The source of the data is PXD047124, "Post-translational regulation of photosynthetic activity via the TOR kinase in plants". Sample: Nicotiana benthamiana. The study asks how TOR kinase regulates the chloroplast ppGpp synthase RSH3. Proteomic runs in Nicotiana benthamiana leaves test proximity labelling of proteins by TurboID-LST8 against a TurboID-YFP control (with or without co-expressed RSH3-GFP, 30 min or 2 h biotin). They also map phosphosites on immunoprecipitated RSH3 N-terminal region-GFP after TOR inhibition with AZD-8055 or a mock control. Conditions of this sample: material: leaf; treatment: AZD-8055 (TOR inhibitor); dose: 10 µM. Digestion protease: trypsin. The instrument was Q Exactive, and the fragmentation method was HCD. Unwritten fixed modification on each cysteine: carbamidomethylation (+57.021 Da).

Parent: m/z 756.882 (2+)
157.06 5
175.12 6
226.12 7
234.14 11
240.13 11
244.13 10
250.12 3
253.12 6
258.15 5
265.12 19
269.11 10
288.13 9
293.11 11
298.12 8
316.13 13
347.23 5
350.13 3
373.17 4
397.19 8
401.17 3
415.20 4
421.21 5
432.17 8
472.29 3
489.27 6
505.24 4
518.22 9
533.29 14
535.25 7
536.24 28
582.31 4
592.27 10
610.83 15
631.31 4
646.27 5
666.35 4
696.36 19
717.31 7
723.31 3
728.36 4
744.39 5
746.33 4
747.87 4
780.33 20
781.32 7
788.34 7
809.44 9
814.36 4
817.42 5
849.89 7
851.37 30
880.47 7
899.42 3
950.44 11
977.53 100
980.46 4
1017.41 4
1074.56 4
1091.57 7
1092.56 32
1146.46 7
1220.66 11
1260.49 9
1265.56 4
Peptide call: YEKN[Deamidated]PALYGELSK - 99%
Modified residues: deamidation on N4
Calculated monoisotopic mass: 1511.7508 Da
Backbone bonds with an ion: 9 of 12
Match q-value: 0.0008
Residues the ladder does not order: Y1-E2, G9-E10, S12-K13
Marked peaks:
977.53  y9
1092.56  y10
536.24  b4
696.36  y6
265.12  a2
610.83  y11++
533.29  y5
240.13  internal EK-H2O
1220.66  y11
234.14  y2
293.11  b2
244.13  internal KN[Deamidated]
518.22  b4-H2O
809.44  y7
880.47  y8
489.27  y9++
347.23  y3
258.15  internal EK
421.21  b3
817.42  b7
373.17  internal EKN[Deamidated]
631.31  b11-H2O++
666.35  y12-H2O++
1074.56  y10-H2O
350.13  internal YGE